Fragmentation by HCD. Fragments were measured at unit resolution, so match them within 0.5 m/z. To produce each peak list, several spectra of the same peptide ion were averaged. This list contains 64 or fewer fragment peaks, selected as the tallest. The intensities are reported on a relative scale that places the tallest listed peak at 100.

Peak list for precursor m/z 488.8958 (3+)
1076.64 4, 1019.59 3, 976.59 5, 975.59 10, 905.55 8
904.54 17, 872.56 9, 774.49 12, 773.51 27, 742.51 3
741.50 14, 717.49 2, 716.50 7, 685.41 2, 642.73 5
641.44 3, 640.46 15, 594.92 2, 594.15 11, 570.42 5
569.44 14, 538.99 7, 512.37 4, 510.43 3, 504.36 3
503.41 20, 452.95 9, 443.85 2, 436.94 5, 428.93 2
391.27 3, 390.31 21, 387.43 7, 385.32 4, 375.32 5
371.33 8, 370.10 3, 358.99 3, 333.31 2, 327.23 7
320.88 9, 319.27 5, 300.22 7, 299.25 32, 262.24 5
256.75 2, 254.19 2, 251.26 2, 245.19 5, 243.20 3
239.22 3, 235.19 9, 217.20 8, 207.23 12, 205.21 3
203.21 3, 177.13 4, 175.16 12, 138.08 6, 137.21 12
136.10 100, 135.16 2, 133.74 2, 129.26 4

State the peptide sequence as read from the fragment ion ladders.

The 3+ precursor ion, m/z 488.8958, has neutral mass 1463.666 Da.

Beginning at water plus a proton (19.018), read the y ions from the C-terminus:
y1 175.16: +156.14 = R
y3 375.32: +200.16 = possibly A + E, or C + P, or L/I + S, or T + V (order not shown)
y4 512.37: +137.05 = H
y5 569.44: +57.07 = G
y6 716.50: +147.06 = F
y7 773.51: +57.01 = G
y8 904.54: +131.03 = M
y9 975.59: +71.05 = A
Subtracting the last y ion from MH+: 489.08 = a gap, not read here

Combined: [gap 489.08]AMGFGH[gap 200.16]R. These steps give only the mass of each gap.

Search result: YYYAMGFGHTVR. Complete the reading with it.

The gap of 489.08 is YYY, calculated 489.190.
The gap of 200.16 is TV, calculated 200.116.
The whole peptide comes to 1463.666 Da, against 1463.666 measured.

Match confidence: very strong
Peak annotations:
136.10,immonium Y
175.16,y1
256.75,y4++
299.25,a2
327.23,b2
358.99,y6++
375.32,y3
387.43,y7++
452.95,y8++
512.37,y4
569.44,y5
570.42,y5 iso1
716.50,y6
717.49,y6 iso1
773.51,y7
774.49,y7 iso1
904.54,y8
905.55,y8 iso1
975.59,y9
976.59,y9 iso1